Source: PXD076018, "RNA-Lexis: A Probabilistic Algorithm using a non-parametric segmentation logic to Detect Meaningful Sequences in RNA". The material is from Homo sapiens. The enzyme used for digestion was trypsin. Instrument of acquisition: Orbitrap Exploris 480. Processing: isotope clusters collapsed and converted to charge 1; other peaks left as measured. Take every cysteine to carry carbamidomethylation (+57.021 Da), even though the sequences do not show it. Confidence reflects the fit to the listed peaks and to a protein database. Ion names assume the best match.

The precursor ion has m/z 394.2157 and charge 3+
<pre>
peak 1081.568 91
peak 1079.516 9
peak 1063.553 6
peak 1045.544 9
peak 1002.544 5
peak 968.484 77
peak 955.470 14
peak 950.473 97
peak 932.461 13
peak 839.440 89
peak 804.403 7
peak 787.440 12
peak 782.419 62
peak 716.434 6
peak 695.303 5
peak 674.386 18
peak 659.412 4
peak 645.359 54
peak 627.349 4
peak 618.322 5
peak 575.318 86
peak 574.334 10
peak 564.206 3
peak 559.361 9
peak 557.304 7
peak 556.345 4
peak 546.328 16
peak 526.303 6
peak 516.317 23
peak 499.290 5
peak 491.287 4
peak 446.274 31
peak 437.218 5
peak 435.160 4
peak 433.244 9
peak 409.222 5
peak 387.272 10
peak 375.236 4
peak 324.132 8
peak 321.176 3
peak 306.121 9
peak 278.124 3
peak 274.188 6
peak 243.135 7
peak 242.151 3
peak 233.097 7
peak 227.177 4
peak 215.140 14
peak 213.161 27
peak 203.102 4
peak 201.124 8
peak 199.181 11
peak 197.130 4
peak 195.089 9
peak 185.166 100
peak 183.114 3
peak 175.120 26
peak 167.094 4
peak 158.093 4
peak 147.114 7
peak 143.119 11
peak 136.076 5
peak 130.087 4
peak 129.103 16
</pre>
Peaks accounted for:
- 175.120: y1
- 274.188: y2
- 387.272: y3
- 516.317: y4
- 645.359: y5
- 782.419: y6
- 839.440: y7
- 968.484: y8
- 1081.568: y9
- 213.161: b2
- 158.093: y1-17
- 499.290: y4-17
- 627.349: y5-18
- 950.473: y8-18
- 1063.553: y9-18
- 185.166: a2
- 167.094: int(GH-28)
- 195.089: int(GH)
- 215.140: int(LE-28)
- 243.135: int(LE)
- 306.121: int(EGH-18)
- 324.132: int(EGH)
- 437.218: int(LEGH)
First choice: VLEGHEELVR
Estimated probability: 0.99
Modifications: none
Calculated monoisotopic mass: 1179.6248 Da
Explained intensity: 65%
Backbone bonds with an ion: 9 of 9
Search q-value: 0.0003
Neutral mass: 1179.625 Da